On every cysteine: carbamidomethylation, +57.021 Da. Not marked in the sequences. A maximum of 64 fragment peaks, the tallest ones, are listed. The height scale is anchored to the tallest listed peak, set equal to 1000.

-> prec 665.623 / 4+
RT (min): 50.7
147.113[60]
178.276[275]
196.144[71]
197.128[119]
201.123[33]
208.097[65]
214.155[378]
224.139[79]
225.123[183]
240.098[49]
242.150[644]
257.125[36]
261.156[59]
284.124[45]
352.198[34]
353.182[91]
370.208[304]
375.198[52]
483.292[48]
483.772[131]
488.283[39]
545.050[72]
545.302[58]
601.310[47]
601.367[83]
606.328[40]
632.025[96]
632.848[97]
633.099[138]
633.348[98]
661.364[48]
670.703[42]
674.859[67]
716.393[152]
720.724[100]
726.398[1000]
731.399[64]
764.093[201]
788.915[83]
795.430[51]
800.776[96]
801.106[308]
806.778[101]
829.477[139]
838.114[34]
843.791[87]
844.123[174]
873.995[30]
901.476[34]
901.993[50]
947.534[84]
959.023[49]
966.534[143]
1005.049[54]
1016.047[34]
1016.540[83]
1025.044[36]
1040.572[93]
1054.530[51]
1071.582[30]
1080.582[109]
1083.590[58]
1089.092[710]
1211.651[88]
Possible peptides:
1) LQQLPADFGRLVNLQHLDLLNNK [near certain, 99%]
Modified residues: none
Share of listed intensity explained: 65%
Bonds covered: 16 of 22
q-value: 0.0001
Protein: Leucine-rich repeat-containing protein 59 (LRRC59, Q96AG4)
Location: 74-96
Measured neutral mass: 2658.463 Da
Peak labels: {"147.113": "y1", "261.156": "y2", "375.198": "y3", "488.283": "y4", "601.367": "y5", "716.393": "y6", "829.477": "y7", "966.534": "y8", "483.772": "y8++", "661.364": "y11++", "873.995": "y15++", "947.534": "y16++", "632.025": "y16+++", "1005.049": "y17++", "1040.572": "y18++", "1089.092": "y19++", "726.398": "y19+++", "764.093": "y20+++", "806.778": "y21+++", "242.150": "b2", "370.208": "b3", "483.292": "b4", "1080.582": "y19-NH3++", "224.139": "b2-H2O", "225.123": "b2-NH3", "352.198": "b3-H2O", "353.182": "b3-NH3", "214.155": "a2", "257.125": "int QQ", "284.124": "int PAD"}

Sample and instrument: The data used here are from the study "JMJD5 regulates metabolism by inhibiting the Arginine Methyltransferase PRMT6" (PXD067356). The study covers Homo sapiens and Mus musculus. Experimental condition: genotype: JMJD5 wild type. Digestion was done with trypsin. Fragmentation was carried out by HCD, with Orbitrap Fusion Lumos as the instrument.